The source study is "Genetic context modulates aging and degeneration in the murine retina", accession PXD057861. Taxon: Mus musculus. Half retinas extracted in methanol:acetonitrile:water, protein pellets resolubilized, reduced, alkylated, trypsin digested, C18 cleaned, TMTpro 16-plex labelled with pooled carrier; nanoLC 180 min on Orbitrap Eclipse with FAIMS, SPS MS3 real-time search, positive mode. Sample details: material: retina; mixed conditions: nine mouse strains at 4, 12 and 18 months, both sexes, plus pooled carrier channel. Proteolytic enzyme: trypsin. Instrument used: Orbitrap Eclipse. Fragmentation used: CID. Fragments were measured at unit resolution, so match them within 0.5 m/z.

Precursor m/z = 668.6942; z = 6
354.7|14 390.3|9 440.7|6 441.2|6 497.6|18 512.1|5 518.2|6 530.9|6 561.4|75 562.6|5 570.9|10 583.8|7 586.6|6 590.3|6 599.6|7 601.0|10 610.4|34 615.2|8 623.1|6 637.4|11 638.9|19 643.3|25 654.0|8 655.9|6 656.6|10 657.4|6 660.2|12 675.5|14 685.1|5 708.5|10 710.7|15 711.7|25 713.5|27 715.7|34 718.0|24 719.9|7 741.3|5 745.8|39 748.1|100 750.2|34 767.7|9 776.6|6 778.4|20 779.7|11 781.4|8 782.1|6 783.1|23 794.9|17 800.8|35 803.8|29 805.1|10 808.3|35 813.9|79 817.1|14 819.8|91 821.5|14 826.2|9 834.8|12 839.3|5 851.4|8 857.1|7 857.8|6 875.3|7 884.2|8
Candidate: (+304.21)-FGQAATMEGIGAIGGTPPAFNRPAPGAEFAPNK(+304.21)R
How sure: very likely, 90%
Competing matches: none close
Molecular formula: C167[13C]14H282N46[15N]4O50S
Precursor mass error: +2.1 ppm
Bonds covered: 6 of 33
Measured neutral mass: 4006.122 Da
Stretches of unproven order: F1-Q3, A5-I13, G15-T16, P18-R34
Explained peaks: 715.7 is y17+++ | 748.1 is y18+++ +P | 800.8 is y20+++ +GT | 819.8 is y21+++ +G | 637.4 is b3+ +(+304.21)-FGQ | 708.5 is b4+ +A